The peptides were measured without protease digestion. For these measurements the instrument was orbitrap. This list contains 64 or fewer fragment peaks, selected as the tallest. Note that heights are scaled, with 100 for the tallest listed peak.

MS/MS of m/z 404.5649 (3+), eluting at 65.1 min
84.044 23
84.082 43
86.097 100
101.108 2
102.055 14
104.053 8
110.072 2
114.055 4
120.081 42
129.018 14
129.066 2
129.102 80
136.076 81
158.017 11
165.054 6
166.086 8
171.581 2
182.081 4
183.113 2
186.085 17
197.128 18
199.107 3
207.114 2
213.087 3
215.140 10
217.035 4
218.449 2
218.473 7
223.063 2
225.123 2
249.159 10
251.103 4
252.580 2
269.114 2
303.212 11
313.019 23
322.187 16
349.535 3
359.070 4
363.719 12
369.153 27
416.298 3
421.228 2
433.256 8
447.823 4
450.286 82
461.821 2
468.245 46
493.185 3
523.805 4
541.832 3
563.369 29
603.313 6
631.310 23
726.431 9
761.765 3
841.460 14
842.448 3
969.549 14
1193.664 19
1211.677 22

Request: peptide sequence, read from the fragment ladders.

Since the precursor at m/z 404.5649 has charge 3+, its neutral mass is 1210.673 Da.

We read the y series from the C-terminus, starting from water plus a proton (19.018):
y1 166.086: +147.068 = F
y2 322.187: +156.101 = R
y3 450.286: +128.099 = K
y4 563.369: +113.083 = L/I
y5 726.431: +163.062 = Y
y6 841.460: +115.029 = D
y7 969.549: +128.089 = K
Beyond the last y ion, up to the whole peptide (MH+): 242.13 = possibly E + L/I, or K + N

Together the steps give [242.13 Da]KDYLKRF, with each open stretch written as its mass. L is written for L/I.

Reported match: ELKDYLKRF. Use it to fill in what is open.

EL weighs 242.127, for the gap of 242.13.
The peptide's calculated mass is 1210.671 Da.

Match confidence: firm, 99%
Annotation:
- 84.044: imm. E-H2O
- 84.082: imm. K-NH3
- 86.097: imm. L/I
- 101.108: imm. K
- 102.055: a1
- 120.081: imm. F
- 136.076: imm. Y
- 166.086: y1
- 215.140: a2
- 225.123: b2-H2O
- 322.187: y2
- 363.719: y5 2+
- 421.228: y6 2+
- 433.256: y3-NH3
- 450.286: y3
- 468.245: b4-H2O
- 523.805: b8 2+
- 541.832: y8 2+
- 563.369: y4
- 631.310: b5-H2O
- 726.431: y5
- 841.460: y6
- 969.549: y7
- 1211.677: prec